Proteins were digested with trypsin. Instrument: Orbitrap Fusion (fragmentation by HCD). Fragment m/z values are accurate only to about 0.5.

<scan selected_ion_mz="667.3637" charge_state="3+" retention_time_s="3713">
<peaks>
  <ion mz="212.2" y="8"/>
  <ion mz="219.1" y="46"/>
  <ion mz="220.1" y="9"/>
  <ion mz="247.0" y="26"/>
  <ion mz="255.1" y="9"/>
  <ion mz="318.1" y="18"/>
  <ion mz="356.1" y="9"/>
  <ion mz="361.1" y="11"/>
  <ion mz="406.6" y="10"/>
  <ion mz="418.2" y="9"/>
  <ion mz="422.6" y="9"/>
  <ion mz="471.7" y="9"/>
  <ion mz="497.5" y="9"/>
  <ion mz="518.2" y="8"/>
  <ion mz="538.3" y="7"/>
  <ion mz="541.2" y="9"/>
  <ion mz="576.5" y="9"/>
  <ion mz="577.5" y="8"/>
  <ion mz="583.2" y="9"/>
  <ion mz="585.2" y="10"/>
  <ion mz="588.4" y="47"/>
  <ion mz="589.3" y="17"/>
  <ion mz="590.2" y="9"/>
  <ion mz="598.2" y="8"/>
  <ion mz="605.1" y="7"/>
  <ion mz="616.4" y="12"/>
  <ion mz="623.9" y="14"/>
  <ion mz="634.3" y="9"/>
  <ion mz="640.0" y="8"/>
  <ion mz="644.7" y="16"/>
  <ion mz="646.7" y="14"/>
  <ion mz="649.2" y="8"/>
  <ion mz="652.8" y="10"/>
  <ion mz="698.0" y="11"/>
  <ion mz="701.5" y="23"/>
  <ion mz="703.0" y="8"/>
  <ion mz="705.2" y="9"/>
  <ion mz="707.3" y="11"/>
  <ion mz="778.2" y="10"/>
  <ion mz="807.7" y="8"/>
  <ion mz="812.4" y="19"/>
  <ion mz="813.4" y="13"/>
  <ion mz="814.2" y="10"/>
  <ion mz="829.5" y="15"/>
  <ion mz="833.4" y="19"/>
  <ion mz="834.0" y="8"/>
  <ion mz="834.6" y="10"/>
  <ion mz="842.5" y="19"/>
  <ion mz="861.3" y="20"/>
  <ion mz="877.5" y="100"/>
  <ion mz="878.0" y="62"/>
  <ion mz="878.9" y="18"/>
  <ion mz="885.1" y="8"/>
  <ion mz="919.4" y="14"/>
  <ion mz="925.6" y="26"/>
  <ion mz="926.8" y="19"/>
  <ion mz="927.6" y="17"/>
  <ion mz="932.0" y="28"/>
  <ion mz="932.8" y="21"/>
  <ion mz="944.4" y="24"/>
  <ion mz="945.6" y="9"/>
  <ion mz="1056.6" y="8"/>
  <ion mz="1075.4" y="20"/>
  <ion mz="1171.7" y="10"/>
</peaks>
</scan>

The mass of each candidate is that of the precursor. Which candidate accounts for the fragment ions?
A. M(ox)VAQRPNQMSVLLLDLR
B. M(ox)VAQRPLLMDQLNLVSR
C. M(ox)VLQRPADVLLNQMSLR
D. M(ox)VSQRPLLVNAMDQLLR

B, sequence M(ox)VAQRPLLMDQLNLVSR.

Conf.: 0.99
Labelled peaks:
219.1 a2
247.0 b2
318.1 b3
361.1 y3
418.2 a4
538.3 y9++
588.4 y5
589.3 y5 iso1
698.0 b12-H2O++
701.5 y6
778.2 y13++
812.4 b7
813.4 b7 iso1
829.5 y7
877.5 y15++
925.6 b8
944.4 y8
945.6 y8 iso1
1056.6 b9